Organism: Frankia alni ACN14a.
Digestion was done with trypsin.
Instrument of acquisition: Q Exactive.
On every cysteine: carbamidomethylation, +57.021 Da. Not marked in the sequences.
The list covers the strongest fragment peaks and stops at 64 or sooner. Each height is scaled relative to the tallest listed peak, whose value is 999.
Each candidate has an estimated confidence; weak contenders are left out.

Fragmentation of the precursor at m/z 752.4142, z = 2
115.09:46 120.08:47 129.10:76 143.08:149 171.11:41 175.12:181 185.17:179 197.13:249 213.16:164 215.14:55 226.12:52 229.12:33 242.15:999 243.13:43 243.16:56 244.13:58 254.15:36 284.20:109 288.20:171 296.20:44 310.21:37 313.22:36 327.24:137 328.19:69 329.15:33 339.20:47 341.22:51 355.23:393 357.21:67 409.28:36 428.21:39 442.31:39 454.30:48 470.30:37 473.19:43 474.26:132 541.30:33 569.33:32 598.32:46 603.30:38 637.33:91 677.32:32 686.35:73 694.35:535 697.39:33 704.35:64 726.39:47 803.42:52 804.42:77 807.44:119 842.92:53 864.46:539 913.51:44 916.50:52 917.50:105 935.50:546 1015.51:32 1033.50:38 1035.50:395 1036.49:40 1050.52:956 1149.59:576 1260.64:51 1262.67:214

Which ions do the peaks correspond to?
175.12 -> y1, 288.20 -> y2, 474.26 -> y4, 637.33 -> y5, 694.35 -> y6, 807.44 -> y7, 864.46 -> y8, 935.50 -> y9, 1050.52 -> y10, 1149.59 -> y11, 1262.67 -> y12, 143.08 -> b2, 242.15 -> b3, 355.23 -> b4, 454.30 -> b5, 569.33 -> b6, 697.39 -> b8, 677.32 -> y6-NH3, 1033.50 -> y10-NH3, 115.09 -> a2, 327.24 -> a4, 171.11 -> internal AV, 185.17 -> internal VL-CO, 213.16 -> internal VL, 284.20 -> internal AVL, 328.19 -> internal LVD

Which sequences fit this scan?
AAVLVDAGIGYGELR
Confidence: 99%
Alternatives: none